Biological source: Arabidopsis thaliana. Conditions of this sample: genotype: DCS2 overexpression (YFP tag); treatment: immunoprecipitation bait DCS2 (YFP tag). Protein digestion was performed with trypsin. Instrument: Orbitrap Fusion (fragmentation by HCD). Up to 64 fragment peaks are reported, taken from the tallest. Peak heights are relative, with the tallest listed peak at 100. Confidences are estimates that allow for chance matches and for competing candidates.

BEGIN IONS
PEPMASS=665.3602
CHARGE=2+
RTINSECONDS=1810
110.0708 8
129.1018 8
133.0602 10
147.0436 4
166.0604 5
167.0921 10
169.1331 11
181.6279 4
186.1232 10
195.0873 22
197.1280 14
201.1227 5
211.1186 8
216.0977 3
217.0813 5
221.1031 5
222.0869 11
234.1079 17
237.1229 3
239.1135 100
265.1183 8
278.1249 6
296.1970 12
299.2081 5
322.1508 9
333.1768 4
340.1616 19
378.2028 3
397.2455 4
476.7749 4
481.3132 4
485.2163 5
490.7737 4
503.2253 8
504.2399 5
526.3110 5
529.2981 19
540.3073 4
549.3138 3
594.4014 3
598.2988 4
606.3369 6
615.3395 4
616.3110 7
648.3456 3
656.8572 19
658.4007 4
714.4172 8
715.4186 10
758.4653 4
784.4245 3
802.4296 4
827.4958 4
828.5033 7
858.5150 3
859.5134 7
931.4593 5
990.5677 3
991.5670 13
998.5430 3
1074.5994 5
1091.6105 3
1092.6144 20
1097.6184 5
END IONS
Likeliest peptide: THTYIGKPVVTN
Confidence in the match: 0.99
Mods: none; Formula: C60H96N16O18; Share of listed intensity explained: 62%; Cleavages seen: 8 of 11; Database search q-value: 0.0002
Peak identities:
133.0602 → y1
234.1079 → y2
333.1768 → y3
529.2981 → y5
714.4172 → y7
827.4958 → y8
990.5677 → y9
1091.6105 → y10
239.1135 → b2
340.1616 → b3
503.2253 → b4
616.3110 → b5
216.0977 → y2-18
217.0813 → y2-17
221.1031 → b2-18
322.1508 → b3-18
485.2163 → b4-18
598.2988 → b5-18
211.1186 → a2
656.8572 → p-17^2
169.1331 → int(PV-28)
186.1232 → int(GK)
197.1280 → int(PV)
201.1227 → int(VT)
237.1229 → int(TY-28)
265.1183 → int(TY)
296.1970 → int(PVV)
299.2081 → int(IGK)
378.2028 → int(TYI)
397.2455 → int(PVVT)
110.0708 → imm H